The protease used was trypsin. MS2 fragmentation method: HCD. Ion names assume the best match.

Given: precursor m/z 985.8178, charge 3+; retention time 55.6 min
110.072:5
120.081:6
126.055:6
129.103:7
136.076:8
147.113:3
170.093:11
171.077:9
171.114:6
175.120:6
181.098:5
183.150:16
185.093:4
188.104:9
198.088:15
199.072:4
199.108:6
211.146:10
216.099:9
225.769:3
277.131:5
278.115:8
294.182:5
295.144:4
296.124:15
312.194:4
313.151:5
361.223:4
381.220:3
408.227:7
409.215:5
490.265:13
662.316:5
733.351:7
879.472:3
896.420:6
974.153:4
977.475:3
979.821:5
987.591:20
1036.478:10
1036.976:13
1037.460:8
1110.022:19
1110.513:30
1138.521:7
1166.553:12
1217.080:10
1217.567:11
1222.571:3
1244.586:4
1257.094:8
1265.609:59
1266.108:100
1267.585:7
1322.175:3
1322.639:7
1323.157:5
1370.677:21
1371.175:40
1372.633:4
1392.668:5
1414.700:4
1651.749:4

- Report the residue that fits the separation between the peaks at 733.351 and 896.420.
  The spacing of 163.069 matches tyrosine (Y), whose residue mass is 163.063.

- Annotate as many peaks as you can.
  175.12 → y1
361.22 → y3
490.27 → y4
662.32 → y6
733.35 → y7
896.42 → y8
1138.52 → y11
1651.75 → y15
1036.48 → y18++
1110.02 → y19++
1166.55 → y20++
1217.08 → y21++
1265.61 → y22++
1370.68 → y24++
216.10 → b2
313.15 → b3
1257.09 → y22-NH3++
198.09 → b2-H2O
199.07 → b2-NH3
295.14 → b3-H2O
296.12 → b3-NH3
408.23 → b4-H2O
409.22 → b4-NH3
188.10 → a2
979.82 → p-H2O+++
171.11 → int PT-CO
181.10 → int PT-H2O
183.15 → int PL-CO
185.09 → int SP
199.11 → int PT
211.15 → int PL
294.18 → int LPT-H2O
312.19 → int LPT
120.08 → immonium F
136.08 → immonium Y
1036.98 → y18++ 13C
1266.11 → y22++ 13C
1371.18 → y24++ 13C

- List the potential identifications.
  {"QSPLPTLFTYRPTWEGGQYAGDEVSR": "99%"}

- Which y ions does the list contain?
  y1, y3, y4, y6, y7, y8, y11, y15, y18, y19, y20, y21, y22 and y24.